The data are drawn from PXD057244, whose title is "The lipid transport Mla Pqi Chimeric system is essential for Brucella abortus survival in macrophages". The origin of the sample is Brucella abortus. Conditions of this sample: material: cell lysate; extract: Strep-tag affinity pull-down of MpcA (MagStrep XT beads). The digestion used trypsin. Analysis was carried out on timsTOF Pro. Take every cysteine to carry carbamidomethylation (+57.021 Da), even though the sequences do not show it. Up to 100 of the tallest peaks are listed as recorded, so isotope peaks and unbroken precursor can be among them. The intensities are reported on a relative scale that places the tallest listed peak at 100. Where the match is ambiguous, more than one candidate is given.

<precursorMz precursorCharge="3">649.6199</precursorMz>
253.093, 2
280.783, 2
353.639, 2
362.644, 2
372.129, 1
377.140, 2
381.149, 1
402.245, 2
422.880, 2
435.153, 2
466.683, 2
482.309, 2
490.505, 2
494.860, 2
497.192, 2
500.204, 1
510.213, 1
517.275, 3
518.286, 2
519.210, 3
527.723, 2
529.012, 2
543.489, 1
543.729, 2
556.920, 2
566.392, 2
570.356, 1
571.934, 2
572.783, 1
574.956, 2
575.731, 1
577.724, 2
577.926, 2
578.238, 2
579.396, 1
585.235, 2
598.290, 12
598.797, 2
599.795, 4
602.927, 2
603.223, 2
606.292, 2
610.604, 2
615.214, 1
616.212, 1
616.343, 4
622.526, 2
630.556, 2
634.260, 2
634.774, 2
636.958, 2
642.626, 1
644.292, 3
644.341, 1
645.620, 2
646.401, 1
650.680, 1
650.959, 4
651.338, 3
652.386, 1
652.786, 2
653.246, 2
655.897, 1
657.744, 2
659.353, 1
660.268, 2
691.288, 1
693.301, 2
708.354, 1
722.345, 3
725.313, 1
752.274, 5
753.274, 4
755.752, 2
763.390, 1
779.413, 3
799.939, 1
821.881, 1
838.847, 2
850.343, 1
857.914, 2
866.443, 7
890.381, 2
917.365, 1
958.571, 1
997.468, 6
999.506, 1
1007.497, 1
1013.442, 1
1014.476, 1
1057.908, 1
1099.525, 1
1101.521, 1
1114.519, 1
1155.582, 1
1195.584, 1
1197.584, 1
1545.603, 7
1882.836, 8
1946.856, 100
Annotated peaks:
mz,ion
402.245,y3 +LNR
517.275,y4 +D
616.343,y5 +V
779.413,y6 +Y
866.443,y7 +S
997.468,y8 +M
1195.584,y10 +PT
598.290,y10++
372.129,b3 +SM[Oxidation]H
615.214,b5 +DQ
752.274,b6 +H
1545.603,b13
722.345,y12-NH3++
466.683,b8-H2O++
575.731,b10-H2O++
657.744,b11-NH3++
1946.856,parent
381.149,internal-HDQ
598.797,y10++ iso1
753.274,b6 iso1
Best hit: SM[Oxidation]HDQHPTMSYVDLNR
Confidence in the match: highly likely, 90%
Next best: none close
Modified residues: oxidation on M2; Elemental formula: C80H123N25O28S2; Calculated mass: 1945.8411 Da; Precursor error: -1.6 ppm; Matched intensity: 55%; Bonds covered: 9 of 15; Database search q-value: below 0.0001; Source protein: Aspartyl/glutamyl-tRNA(Asn/Gln) amidotransferase subunit B (gatB, Q57DK8); Residues: 155-170; Measured neutral mass: 1945.838 Da; Stretches of unproven order: S1-H3, D4-Q5, P7-T8, L14-R16